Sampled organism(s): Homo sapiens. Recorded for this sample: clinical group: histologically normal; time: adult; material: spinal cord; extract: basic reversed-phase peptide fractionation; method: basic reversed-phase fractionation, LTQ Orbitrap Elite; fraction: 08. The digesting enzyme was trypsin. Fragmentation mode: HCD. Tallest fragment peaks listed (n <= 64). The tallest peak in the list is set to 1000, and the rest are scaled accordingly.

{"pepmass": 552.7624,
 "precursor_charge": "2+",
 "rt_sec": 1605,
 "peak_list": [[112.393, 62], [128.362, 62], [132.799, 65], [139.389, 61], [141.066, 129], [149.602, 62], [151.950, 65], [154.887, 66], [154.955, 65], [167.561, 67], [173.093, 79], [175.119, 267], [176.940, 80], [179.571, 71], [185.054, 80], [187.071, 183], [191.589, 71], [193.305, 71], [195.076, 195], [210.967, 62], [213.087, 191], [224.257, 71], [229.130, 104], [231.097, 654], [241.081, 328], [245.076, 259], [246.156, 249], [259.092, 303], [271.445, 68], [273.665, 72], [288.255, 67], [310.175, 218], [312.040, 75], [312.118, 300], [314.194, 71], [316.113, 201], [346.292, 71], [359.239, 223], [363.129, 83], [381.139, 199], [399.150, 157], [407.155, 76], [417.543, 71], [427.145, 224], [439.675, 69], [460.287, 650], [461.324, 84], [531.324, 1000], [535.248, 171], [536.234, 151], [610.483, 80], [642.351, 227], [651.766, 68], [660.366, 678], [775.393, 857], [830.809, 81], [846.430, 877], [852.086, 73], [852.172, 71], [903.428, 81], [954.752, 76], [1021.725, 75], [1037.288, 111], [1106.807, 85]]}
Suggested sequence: Q(deam)EADEATLAR, 99%
Calculated mass: 1103.5095 Da
Precursor error: +0.7 ppm
Explained intensity: 65%
From protein: Glial fibrillary acidic protein (GFAP, P14136)
Position in protein: 174-183
Taxon: Homo sapiens
Peak identities: 173.093 [internal AT], 175.119 [y1], 187.071 [internal AD], 229.130 [y2-NH3], 231.097 [a2], 241.081 [b2-H2O], 245.076 [internal DE], 246.156 [y2], 259.092 [b2], 312.118 [b3-H2O], 316.113 [internal EAD], 359.239 [y3], 427.145 [b4-H2O], 460.287 [y4], 531.324 [y5], 642.351 [y6-H2O], 660.366 [y6], 775.393 [y7], 846.430 [y8]